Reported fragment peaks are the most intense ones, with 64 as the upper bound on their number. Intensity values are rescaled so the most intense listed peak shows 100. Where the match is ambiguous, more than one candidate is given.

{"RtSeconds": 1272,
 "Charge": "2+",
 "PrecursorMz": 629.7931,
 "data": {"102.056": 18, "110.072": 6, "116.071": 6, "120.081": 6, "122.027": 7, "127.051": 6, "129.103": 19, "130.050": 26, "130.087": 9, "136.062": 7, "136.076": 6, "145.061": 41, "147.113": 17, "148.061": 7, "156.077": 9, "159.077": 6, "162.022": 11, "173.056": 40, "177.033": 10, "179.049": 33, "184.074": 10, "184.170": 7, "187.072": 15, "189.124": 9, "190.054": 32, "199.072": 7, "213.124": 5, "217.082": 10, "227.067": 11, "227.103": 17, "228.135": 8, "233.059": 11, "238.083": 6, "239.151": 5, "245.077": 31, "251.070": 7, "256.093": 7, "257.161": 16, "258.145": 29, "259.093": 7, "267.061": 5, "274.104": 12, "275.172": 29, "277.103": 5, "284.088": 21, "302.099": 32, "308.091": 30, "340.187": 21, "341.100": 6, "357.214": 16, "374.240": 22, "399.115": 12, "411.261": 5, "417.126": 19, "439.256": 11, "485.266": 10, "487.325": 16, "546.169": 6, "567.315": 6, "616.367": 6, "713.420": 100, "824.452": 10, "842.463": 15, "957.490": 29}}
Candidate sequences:
#1 DGEDEPELVQK, probability 0.99
Formula: C52H83N13O23; Calculated monoisotopic mass: 1257.5725 Da; Share of listed intensity explained: 68%; Bonds covered: 9 of 10; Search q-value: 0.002; Organism: Mus musculus; Observed mass: 1257.572 Da; Order not shown by the fragments: D1-G2
Fragment annotation: 713.420 y6, 145.061 a2, 173.056 b2, 302.099 b3, 245.077 int ED, 258.145 y2-NH3, 957.490 y8, 275.172 y2, 374.240 y3, 284.088 b3-H2O, 340.187 int PEL, 129.103 y1-H2O, 417.126 b4, 102.056 immonium E, 147.113 y1, 227.103 int EP, 257.161 y2-H2O, 487.325 y4, 357.214 y6++, 842.463 y7, 187.072 int GE, 274.104 a3, 399.115 b4-H2O, 439.256 int PELV, 227.067 int ED-H2O, 824.452 y7-H2O, 217.082 int ED-CO, 130.087 y1-NH3, 228.135 int VQ, 567.315 int PELVQ, 546.169 b5, 159.077 int GE-CO, 616.367 y5

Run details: The origin of the sample is Mus musculus. Enzyme field: none; sample not digested. Tandem mass spectra were obtained by HCD.